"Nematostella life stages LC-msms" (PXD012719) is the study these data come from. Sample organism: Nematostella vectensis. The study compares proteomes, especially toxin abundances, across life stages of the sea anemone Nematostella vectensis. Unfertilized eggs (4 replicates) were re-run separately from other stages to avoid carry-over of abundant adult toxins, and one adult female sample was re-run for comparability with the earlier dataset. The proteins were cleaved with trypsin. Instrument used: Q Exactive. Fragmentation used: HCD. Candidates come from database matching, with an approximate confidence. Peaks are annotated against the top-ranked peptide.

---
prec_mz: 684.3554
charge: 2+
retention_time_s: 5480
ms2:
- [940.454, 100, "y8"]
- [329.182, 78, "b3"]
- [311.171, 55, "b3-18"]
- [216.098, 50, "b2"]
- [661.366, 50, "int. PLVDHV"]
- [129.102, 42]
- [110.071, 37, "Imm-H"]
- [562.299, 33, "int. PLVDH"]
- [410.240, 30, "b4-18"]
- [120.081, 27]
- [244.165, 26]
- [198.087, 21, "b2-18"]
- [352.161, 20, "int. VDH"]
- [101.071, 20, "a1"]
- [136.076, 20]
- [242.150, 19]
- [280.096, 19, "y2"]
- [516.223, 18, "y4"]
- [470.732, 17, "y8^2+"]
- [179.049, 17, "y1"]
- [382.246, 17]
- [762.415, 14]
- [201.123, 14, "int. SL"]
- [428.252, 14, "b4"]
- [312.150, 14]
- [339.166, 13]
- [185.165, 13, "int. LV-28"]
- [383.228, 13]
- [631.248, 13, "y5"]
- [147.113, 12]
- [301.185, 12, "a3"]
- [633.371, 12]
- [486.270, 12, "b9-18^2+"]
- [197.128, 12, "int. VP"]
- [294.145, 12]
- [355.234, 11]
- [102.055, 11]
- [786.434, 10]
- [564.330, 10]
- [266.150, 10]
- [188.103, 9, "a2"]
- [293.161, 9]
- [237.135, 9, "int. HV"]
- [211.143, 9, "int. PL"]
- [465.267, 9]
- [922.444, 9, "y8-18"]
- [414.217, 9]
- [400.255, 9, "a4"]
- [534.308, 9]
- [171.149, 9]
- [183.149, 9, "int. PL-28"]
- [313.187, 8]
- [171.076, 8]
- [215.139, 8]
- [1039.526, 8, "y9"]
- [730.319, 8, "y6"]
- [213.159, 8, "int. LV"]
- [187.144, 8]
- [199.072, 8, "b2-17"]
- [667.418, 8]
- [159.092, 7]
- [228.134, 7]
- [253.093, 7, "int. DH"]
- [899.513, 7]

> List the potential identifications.
QSLVPLVDHVTC(cam), very high, 99%

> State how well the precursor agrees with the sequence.
We calculate m/z 684.3530, so the error is +3.5 ppm.

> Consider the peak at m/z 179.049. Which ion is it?
What appears at m/z 179.049 is y1, namely the last residue (C), charge 1+.

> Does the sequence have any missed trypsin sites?
None present.

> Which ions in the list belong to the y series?
y1, y2, y4, y5, y6, y8 and y9.